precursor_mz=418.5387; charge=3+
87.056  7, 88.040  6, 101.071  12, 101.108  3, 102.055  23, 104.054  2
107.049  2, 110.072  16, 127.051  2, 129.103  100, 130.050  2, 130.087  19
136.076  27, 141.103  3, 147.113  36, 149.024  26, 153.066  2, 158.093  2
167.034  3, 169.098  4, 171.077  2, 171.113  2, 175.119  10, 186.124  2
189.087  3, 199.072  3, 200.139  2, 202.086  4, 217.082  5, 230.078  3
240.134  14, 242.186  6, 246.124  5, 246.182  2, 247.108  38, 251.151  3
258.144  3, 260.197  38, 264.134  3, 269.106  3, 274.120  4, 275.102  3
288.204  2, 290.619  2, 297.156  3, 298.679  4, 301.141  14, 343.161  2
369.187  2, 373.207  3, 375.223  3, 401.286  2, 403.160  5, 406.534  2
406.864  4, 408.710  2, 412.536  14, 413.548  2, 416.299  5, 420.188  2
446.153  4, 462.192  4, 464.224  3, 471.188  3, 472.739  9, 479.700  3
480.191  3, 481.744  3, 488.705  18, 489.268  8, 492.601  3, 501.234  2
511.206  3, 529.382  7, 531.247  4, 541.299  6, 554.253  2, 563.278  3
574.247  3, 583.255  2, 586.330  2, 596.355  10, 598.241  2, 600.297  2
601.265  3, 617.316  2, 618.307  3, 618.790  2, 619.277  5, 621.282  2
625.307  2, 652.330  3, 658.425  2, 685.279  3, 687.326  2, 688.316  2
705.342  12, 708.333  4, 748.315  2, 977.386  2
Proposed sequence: QYEKSENDLK
ID confidence: confident
Modified residues: none | Elemental formula: C53H84N14O21 | Calculated monoisotopic mass: 1252.5935 Da | Explained intensity: 57% | Precursor neutral mass: 1252.594 Da | Order taken from the database: E3-K4
Peak identities:
129.103	y1-H2O
260.197	y2
147.113	y1
136.076	immonium Y
102.055	immonium E
130.087	y1-NH3
488.705	b8-H2O++
412.536	parent-H2O+++
705.342	y6
101.071	a1
472.739	y8-H2O++
489.268	y4
87.056	immonium N
242.186	y2-H2O
88.040	immonium D
403.160	b3-H2O
619.277	b5-NH3
274.120	b2-H2O
446.153	internal-SEND
275.102	b2-NH3
375.223	y3
481.744	y8++
563.278	y9++
101.108	immonium K
264.134	a2
618.307	y5
977.386	b8-NH3
748.315	b6-NH3
408.710	y7-NH3++
687.326	y6-H2O
343.161	internal-NDL
554.253	b9++
600.297	y5-H2O
688.316	y6-NH3

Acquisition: The study's record names Homo sapiens and Mus musculus. Digestion enzyme: trypsin. Spectra from Q Exactive.